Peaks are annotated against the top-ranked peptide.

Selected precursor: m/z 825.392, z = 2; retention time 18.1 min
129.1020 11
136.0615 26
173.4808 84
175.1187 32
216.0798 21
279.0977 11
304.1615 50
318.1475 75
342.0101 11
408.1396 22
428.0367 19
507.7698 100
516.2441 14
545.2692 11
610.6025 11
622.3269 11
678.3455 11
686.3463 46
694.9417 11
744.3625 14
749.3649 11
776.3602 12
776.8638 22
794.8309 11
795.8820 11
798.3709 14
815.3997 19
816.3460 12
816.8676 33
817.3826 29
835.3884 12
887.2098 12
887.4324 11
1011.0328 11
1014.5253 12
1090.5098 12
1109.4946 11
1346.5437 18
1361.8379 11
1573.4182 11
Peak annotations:
ion	m/z
y1+ +R	175.12
y2+ +E	304.16
y6+	815.40
y8+ +KA	1014.53
y8++	507.77
y11++ +EID	686.35
b2+ +YD	279.10
b3+ +E	408.14
b7+	835.39
y6-NH3+	798.37
Interpretation: YDEIDKAPEERER [almost certain]
Mods: none
Calculated mass: 1648.7693 Da
Bond coverage: 6 of 12
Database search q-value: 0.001
Protein's organism: Alicyclobacillus acidoterrestris
Precursor neutral mass: 1648.769 Da
Order not fixed by the main ion series: Y1-D2, I4-D5, K6-A7, P8-R11

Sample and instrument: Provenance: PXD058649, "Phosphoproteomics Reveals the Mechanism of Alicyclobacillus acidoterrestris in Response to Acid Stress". Species of origin: Alicyclobacillus acidoterrestris. The study asks how the juice-spoilage bacterium Alicyclobacillus acidoterrestris responds to acid stress at the level of protein phosphorylation. Log-phase cells were moved into medium at pH 2.0, 2.5, 3.0 or 4.0 (control) for 20 or 60 minutes and analysed by quantitative phosphoproteomics. Cells ground in liquid nitrogen, lysed in urea buffer, TCA precipitated, trypsin digested, reduced and alkylated; phosphopeptides enriched; LC-MS/MS on Q Exactive HF. Experimental condition: material: cells; medium: AAM medium. The protein sample was treated with trypsin for digestion. Fragment spectra were generated by HCD and measured on Q Exactive HF.